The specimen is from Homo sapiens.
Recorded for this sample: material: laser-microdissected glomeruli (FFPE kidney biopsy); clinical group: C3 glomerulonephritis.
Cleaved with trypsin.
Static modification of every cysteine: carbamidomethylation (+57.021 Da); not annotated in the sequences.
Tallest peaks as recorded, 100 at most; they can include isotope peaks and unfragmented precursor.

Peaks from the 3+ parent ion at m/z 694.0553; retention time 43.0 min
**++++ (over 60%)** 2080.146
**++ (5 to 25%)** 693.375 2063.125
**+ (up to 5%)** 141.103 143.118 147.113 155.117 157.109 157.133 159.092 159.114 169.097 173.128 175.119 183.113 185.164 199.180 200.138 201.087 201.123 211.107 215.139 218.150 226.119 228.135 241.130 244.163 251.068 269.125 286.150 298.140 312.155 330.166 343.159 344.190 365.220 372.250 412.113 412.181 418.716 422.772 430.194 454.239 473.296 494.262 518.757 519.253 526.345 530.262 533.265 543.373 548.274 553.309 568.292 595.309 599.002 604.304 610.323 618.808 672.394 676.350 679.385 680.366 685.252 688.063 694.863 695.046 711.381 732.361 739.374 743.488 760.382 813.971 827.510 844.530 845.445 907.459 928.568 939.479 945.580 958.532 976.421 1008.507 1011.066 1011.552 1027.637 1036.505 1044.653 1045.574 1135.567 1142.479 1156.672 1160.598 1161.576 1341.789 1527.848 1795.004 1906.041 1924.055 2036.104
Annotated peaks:
175.119 → y1 +R
543.373 → y4 +LVR
743.488 → y6 +TV
372.250 → y6++
844.530 → y7 +T
422.772 → y7++
945.580 → y8 +T
473.296 → y8++
1044.653 → y9 +V
1341.789 → y12 +PAE
1527.848 → y14 +GE
813.971 → y15++ +V
1795.004 → y17 +PA
1924.055 → y18 +E
286.150 → b2 +RE
454.239 → b4 +PA
553.309 → b5 +V
739.374 → b7 +GE
418.716 → b8++ +P
907.459 → b9 +A
1036.505 → b10 +E
518.757 → b10++
1135.567 → b11 +V
568.292 → b11++
1906.041 → b18
157.109 → y1-H2O
526.345 → y4-NH3
827.510 → y7-NH3
928.568 → y8-NH3
1027.637 → y9-NH3
1156.672 → y10-NH3
269.125 → b2-NH3
711.381 → a7
1008.507 → a10
2080.146 → precursor
Best match: REPAVGEPAEVTTTVLVRR
Estimated probability: 0.90
Mass error: +0.2 ppm
Matched intensity: 79%
Bond coverage: 13 of 18
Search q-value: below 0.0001
Observed mass: 2079.144 Da